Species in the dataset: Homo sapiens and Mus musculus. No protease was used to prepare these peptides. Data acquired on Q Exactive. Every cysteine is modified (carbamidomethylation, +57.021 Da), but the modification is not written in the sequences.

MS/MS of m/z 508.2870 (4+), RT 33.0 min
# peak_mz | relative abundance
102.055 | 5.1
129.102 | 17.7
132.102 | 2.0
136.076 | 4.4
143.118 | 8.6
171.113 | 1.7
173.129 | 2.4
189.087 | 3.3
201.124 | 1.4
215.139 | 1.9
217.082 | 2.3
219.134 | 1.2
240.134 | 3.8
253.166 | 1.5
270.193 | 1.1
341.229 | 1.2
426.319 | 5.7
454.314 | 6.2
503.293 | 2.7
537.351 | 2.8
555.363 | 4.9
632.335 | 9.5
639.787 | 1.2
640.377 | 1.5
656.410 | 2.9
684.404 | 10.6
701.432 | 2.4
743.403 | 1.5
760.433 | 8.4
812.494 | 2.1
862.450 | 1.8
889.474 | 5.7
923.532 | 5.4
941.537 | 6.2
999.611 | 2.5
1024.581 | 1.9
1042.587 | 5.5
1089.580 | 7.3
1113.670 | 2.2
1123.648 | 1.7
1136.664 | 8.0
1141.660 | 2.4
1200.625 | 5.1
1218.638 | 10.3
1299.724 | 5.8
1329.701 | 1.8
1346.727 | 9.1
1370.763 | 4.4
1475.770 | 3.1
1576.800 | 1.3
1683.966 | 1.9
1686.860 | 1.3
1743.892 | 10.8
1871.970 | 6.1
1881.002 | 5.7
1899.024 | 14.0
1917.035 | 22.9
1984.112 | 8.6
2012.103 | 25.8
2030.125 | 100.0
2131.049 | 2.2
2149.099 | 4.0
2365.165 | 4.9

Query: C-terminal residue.
Leucine or isoleucine, written L/I.

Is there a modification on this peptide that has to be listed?
Modifications to report: none.

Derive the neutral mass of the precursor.
From (m/z − 1.00728) × 4 we get 2029.119 Da.

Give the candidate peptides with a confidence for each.
LRAITEKETVEKERQSI - 0.99

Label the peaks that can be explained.
imm E 102.055
y1 132.102
y2-H2O 201.124
IT internal 215.139
y2 219.134
b2-NH3 253.166
b2 270.193
b3 341.229
a4 426.319
b4 454.314
y4 503.293
b5-H2O 537.351
b5 555.363
y5 632.335
a6 656.410
b6 684.404
y6-NH3 743.403
y6 760.433
b7 812.494
y7 889.474
b8-H2O 923.532
b8 941.537
b9-H2O 1024.581
b9 1042.587
y9 1089.580
a10 1113.670
b10-H2O 1123.648
b10 1141.660
y10-H2O 1200.625
y10 1218.638
y11-NH3 1329.701
y11 1346.727
y12 1475.770
y13 1576.800
y15-NH3 1743.892
b16-H2O 1881.002
b16 1899.024
y16 1917.035
p 2030.125
Probably mixed in: AVSEYNKGSNDAYHSRAIQVVRA (5+, m/z 507.86): b2 171.113, y9 999.611, y10 1136.664, y11 1299.724, y12 1370.763, y15 1686.860, y17 1871.970, y19 2149.099, y21 2365.165